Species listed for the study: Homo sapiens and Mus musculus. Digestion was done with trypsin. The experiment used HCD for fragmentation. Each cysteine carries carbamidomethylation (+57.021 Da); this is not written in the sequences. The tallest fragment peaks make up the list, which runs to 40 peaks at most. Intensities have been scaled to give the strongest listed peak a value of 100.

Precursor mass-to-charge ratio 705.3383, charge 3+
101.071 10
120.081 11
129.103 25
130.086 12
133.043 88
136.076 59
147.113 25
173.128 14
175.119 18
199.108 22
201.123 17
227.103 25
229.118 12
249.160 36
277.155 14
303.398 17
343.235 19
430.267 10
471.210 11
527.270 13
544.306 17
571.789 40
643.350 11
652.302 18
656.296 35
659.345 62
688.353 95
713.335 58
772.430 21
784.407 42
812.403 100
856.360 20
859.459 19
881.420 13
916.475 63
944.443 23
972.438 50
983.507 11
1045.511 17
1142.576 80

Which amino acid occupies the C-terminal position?
K (lysine).

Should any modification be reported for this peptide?
Negative.

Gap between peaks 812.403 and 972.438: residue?
The two peaks differ by 160.035; this matches cysteine (C) with carbamidomethylation, residue mass 160.031.

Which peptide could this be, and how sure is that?
- RNQQEGVCPEGSIDNSPVK (0.99)

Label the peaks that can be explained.
imm. Q 101.071
y1-H2O 129.103
y1-NH3 130.086
imm. C(cam) 133.043
y1 147.113
int(SI-CO) 173.128
int(PE-CO) 199.108
int(SI) 201.123
int(PE) 227.103
int(ID) 229.118
y3 343.235
y4 430.267
b4 527.270
y5 544.306
y11(2+) 571.789
y6 659.345
b6 713.335
y7 772.430
a7 784.407
b7 812.403
y8 859.459
y9 916.475
a8 944.443
b8 972.438
y10 1045.511
y11 1142.576

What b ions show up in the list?
b4, b6, b7 and b8.

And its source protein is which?
Serotransferrin (Tf, Q921I1, Mus musculus), residues 343 to 361.